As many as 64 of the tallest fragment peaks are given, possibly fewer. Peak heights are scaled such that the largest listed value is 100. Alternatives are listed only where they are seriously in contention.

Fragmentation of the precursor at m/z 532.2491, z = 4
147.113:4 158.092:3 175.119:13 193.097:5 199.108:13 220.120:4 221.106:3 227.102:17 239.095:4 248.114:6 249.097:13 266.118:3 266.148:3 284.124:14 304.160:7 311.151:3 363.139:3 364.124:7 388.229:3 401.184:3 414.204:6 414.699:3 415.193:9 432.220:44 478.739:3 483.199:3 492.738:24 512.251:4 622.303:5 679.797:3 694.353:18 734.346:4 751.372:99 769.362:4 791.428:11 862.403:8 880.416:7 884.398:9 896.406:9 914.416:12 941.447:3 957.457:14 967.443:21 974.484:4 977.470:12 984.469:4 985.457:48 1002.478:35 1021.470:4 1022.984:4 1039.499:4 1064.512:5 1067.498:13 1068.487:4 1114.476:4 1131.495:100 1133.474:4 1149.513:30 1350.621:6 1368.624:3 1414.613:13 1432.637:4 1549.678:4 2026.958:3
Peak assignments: 175.119: y1 +R, 304.160: y2 +E, 432.220: y3 +Q, 266.148: y4++ +V, 694.353: y5 +Y, 751.372: y6 +G, 880.416: y7 +E, 977.470: y8 +P, 1149.513: b9, 1432.637: b12 +PEG, 158.092: y1-NH3, 415.193: y3-NH3, 734.346: y6-NH3, 862.403: y7-H2O, 248.114: b2-H2O, 249.097: b2-NH3, 363.139: b3-H2O, 364.124: b3-NH3, 1131.495: b9-H2O, 679.797: b11-NH3++, 1414.613: b12-H2O, 199.108: internal PE-CO, 227.102: internal PE, 284.124: internal PEG
Rank 1: QHDFFK[+57.0215]SAMPEGYVQER (45%) or QHDFFKSAM[+57.0215]PEGYVQER (15%) or none of these (40%)
Observed mass: 2124.967 Da

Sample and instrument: Organism of origin: Flavobacterium johnsoniae. Experimental condition: strain: CJ1827 (streptomycin-resistant derivative of ATCC 17061); material: cell lysate; medium: Casitone Yeast Extract (CYE); extract: anti-GFP co-immunoprecipitation after DSSO cross-linking. The sample was digested using trypsin. The instrument was Q Exactive Plus. Note that fragments of known charge are reported as if singly charged.